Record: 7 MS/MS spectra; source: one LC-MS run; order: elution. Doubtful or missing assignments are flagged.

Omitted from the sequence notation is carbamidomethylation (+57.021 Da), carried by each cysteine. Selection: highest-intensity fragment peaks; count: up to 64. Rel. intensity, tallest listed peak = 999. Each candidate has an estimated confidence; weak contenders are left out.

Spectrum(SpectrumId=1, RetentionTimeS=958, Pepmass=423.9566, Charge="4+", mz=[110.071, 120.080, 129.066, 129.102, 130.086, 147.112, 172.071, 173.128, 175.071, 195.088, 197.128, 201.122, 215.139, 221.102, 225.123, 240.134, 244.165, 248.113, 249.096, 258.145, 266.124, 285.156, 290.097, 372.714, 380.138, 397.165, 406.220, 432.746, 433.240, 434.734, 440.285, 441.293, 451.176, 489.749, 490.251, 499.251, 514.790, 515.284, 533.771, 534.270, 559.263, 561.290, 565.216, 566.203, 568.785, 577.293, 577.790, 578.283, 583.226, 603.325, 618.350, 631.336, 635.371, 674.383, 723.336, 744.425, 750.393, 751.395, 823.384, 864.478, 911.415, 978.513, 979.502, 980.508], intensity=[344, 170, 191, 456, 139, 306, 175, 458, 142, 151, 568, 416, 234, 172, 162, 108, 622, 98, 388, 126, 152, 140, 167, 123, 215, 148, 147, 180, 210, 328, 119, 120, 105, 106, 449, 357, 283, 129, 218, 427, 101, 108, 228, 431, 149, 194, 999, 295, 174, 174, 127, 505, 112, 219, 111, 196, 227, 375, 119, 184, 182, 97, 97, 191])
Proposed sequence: QHMADLEGHLQSAQK
Match confidence: 99%
Matched intensity: 34%; Protein: Golgin subfamily A member 3 (GOLGA3, Q08378); Protein's organism: Homo sapiens; Order not fixed by the main ion series: Q1-H2, A4-D5, S12-Q14
Annotated peaks:
m/z 110.071: H immonium
m/z 129.102: y1-H2O+
m/z 130.086: y1-NH3+
m/z 147.112: y1+
m/z 248.113: b2-H2O+
m/z 249.096: b2-NH3+
m/z 258.145: y2-NH3+
m/z 266.124: b2+
m/z 380.138: b3-NH3+
m/z 397.165: b3+
m/z 406.220: y7++
m/z 433.240: y4+
m/z 434.734: y8++
m/z 451.176: b4-NH3+
m/z 490.251: y9-H2O++
m/z 499.251: y9++
m/z 561.290: y5+
m/z 565.216: b5-H2O+
m/z 566.203: b5-NH3+
m/z 583.226: b5+
m/z 674.383: y6+
m/z 979.502: y9-H2O+

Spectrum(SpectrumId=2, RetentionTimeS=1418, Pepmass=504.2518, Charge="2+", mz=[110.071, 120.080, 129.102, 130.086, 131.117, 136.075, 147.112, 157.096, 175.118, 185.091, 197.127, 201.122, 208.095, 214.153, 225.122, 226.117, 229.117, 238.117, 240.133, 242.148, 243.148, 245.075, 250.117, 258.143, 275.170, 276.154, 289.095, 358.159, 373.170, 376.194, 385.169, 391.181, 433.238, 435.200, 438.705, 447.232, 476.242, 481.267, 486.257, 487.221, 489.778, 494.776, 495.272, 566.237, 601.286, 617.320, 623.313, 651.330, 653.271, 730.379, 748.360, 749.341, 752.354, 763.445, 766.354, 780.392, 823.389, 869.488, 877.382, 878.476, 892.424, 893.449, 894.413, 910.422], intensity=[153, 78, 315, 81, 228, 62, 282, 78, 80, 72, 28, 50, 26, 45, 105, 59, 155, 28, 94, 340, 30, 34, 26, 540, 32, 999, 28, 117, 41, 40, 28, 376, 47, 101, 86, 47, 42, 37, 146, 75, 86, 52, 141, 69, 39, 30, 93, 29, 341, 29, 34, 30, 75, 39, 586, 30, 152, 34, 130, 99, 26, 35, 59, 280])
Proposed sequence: LQISMCQK
Match confidence: 99%
Matched intensity: 40%; Protein: Peptidyl-prolyl cis-trans isomerase FKBP5 (FKBP5, Q13451); Protein's organism: Homo sapiens; Order not fixed by the main ion series: none
Annotated peaks:
m/z 129.102: y1-H2O+
m/z 130.086: y1-NH3+
m/z 147.112: y1+
m/z 214.153: a2+
m/z 225.122: b2-NH3+
m/z 242.148: b2+
m/z 258.143: y2-NH3+
m/z 275.170: y2+
m/z 435.200: y3+
m/z 438.705: y7-H2O++
m/z 566.237: y4+
m/z 653.271: y5+
m/z 766.354: y6+
m/z 877.382: y7-NH3+
m/z 894.413: y7+

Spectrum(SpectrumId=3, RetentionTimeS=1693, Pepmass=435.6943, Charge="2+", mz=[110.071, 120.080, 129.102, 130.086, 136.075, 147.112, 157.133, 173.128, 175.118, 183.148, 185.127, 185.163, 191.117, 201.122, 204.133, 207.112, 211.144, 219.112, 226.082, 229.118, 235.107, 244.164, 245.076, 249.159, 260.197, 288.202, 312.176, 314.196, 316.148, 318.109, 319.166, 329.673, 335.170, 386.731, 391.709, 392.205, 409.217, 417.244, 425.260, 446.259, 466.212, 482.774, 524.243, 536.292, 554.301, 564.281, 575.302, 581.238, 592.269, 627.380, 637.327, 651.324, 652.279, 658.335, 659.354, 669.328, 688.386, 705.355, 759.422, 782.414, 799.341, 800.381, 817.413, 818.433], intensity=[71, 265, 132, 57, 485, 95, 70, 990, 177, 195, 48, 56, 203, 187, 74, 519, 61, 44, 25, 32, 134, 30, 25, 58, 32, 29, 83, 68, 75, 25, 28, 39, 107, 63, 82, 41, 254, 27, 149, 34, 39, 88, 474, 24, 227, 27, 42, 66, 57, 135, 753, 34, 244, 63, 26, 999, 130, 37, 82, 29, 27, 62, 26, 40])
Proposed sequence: AFADMMGK
Match confidence: 90%
Matched intensity: 15%; Protein: Receptor activity-modifying protein 3 (RAMP3, O60896); Protein's organism: Homo sapiens; Order not fixed by the main ion series: none
Annotated peaks:
m/z 120.080: F immonium
m/z 129.102: y1-H2O+
m/z 130.086: y1-NH3+
m/z 147.112: y1+
m/z 191.117: a2+
m/z 204.133: y2+
m/z 219.112: b2+
m/z 335.170: y3+
m/z 466.212: y4+
m/z 581.238: y5+
m/z 652.279: y6+
m/z 799.341: y7+

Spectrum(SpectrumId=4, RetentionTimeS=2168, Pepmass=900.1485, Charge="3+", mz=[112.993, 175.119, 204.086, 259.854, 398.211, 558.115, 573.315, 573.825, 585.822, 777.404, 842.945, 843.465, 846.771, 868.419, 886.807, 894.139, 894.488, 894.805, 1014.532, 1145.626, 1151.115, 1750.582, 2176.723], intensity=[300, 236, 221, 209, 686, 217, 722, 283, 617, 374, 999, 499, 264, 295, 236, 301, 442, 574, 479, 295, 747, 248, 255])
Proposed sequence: SGPRPPLPPDRPSAGAPPPPPPSTSIR
Match confidence: 60%
Annotated peaks:
m/z 175.119: y1+
m/z 398.211: b4+
m/z 573.315: y11++
m/z 585.822: b11++
m/z 777.404: b16++
m/z 842.945: y17++
m/z 894.139: prec-H2O+++
m/z 894.488: prec-NH3+++
m/z 1014.532: b10+
m/z 1145.626: y11+
m/z 1151.115: y23++

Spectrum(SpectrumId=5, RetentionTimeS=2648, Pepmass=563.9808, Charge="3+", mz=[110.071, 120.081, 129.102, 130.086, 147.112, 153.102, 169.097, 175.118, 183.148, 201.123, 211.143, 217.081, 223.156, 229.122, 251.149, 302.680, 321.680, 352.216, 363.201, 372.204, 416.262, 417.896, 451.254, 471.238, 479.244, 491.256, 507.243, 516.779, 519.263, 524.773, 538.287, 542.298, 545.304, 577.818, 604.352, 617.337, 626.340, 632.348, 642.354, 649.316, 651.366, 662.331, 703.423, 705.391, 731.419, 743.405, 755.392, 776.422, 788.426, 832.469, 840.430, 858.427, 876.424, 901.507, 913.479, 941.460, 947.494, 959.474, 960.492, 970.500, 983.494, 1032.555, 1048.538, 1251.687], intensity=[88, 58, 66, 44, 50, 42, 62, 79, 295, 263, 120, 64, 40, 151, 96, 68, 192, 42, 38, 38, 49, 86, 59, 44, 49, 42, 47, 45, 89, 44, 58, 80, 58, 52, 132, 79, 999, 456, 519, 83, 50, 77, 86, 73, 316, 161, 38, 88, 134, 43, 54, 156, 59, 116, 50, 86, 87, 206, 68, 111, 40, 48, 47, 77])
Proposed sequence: VEPIPAIGHATLGTASR
Match confidence: 99%
Matched intensity: 37%; Protein: Forkhead box protein K2 (FOXK2, Q01167); Protein's organism: Homo sapiens; Order not fixed by the main ion series: V1-E2, P3-I4, G13-S16
Annotated peaks:
m/z 110.071: H immonium
m/z 175.118: y1+
m/z 201.123: a2+
m/z 229.122: b2+
m/z 491.256: y5+
m/z 542.298: y11++
m/z 577.818: y12++
m/z 604.352: y6+
m/z 617.337: y13-H2O++
m/z 626.340: y13++
m/z 705.391: y7+
m/z 731.419: y15++
m/z 776.422: y8+
m/z 913.479: y9+
m/z 970.500: y10+
m/z 1251.687: y13+

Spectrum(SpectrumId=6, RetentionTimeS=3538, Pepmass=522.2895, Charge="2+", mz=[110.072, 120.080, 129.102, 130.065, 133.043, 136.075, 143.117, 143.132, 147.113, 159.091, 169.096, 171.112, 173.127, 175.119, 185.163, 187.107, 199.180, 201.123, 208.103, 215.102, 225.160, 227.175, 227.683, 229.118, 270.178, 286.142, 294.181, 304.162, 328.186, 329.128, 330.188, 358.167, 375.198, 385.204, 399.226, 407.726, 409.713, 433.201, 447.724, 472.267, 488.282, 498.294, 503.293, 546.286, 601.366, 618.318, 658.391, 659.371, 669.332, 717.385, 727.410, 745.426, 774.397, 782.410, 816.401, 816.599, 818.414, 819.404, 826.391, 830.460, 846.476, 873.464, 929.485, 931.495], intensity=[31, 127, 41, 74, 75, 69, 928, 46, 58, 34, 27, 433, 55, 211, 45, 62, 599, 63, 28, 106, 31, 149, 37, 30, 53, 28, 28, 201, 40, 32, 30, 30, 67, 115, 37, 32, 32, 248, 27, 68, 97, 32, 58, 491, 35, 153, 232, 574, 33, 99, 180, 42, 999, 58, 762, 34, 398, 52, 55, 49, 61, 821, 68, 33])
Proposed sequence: GIVDLIEER
Match confidence: 99%
Matched intensity: 63%; Protein: Elongation factor G, mitochondrial (GFM1, Q96RP9); Protein's organism: Homo sapiens; Order not fixed by the main ion series: G1-I2
Annotated peaks:
m/z 143.117: a2+
m/z 171.112: b2+
m/z 175.119: y1+
m/z 187.107: int VD-CO
m/z 199.180: int LI-CO
m/z 201.123: int DL-CO
m/z 215.102: int VD
m/z 227.175: int LI
m/z 229.118: int DL
m/z 270.178: b3+
m/z 304.162: y2+
m/z 328.186: int IVD
m/z 330.188: y5++
m/z 385.204: b4+
m/z 433.201: y3+
m/z 498.294: b5+
m/z 546.286: y4+
m/z 659.371: y5+
m/z 774.397: y6+
m/z 873.464: y7+

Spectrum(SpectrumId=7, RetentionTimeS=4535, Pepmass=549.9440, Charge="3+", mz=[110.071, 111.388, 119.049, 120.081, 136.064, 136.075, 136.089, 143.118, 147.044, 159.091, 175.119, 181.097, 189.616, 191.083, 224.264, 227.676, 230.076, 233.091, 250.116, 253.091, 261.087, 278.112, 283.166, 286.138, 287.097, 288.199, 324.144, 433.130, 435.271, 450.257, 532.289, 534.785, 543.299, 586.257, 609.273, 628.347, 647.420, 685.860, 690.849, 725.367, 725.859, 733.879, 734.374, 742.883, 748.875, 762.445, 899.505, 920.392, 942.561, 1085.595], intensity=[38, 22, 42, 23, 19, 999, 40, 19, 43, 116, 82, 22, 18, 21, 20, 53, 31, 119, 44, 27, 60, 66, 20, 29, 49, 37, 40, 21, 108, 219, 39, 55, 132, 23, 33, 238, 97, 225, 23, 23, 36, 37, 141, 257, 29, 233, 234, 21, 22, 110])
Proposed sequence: YNDGLWHDVIFIR
Match confidence: 99%
Matched intensity: 84%; Protein: Laminin subunit alpha-4 (LAMA4, Q16363); Protein's organism: Homo sapiens; Order not fixed by the main ion series: G4-L5, V9-I10
Annotated peaks:
m/z 110.071: H immonium
m/z 120.081: F immonium
m/z 136.075: Y immonium
m/z 159.091: W immonium
m/z 175.119: y1+
m/z 230.076: int ND
m/z 250.116: a2+
m/z 253.091: int HD
m/z 261.087: b2-NH3+
m/z 278.112: b2+
m/z 286.138: int DGL
m/z 287.097: int NDG
m/z 288.199: y2+
m/z 324.144: int WH
m/z 433.130: b4-NH3+
m/z 435.271: y3+
m/z 450.257: y7++
m/z 534.785: y8-NH3++
m/z 543.299: y8++
m/z 628.347: y10++
m/z 647.420: y5+
m/z 685.860: y11++
m/z 733.879: y12-H2O++
m/z 734.374: y12-NH3++
m/z 742.883: y12++
m/z 762.445: y6+
m/z 899.505: y7+
m/z 1085.595: y8+

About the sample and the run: The sample was sourced from Homo sapiens. The sample: material: colon biopsy tissue; clinical group: severe ulcerative colitis; treatment: none (no infliximab history). Digestion protease: trypsin. Instrument and fragmentation method: Orbitrap Exploris 480, HCD.